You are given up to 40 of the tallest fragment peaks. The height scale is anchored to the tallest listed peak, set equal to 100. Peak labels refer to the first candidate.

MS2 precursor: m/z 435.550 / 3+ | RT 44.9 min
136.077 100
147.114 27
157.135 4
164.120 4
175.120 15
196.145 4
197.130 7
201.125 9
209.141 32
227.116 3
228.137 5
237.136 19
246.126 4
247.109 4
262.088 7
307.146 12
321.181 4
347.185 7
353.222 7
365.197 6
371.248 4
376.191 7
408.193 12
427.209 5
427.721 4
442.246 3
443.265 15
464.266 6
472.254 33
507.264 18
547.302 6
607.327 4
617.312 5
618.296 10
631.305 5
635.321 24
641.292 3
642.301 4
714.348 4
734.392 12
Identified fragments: 147.114 is y1 | 507.264 is y5 | 472.254 is b4 | 635.321 is b5 | 376.191 is y3-NH3 | 443.265 is y5-CH4SO | 227.116 is b2-NH3 | 617.312 is b5-H2O | 618.296 is b5-NH3 | 247.109 is internal M(+15.99)V | 136.077 is immonium Y
ID: SRIDYYGGM(+15.99)VK
Match probability: 90%
PTMs: oxidation on M9; Formula: C57H89N15O18S; Explained intensity: 53%; Residues whose order the peaks leave open: S1-D4, G7-V10

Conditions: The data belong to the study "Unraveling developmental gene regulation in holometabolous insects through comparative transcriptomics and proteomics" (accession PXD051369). Material from Bombyx mori was analysed. Sample details: material: whole animal; time: egg, freshly laid (white); stage: egg. The proteins had been digested by trypsin. Mass spectrometer Orbitrap Exploris 480, fragmentation HCD.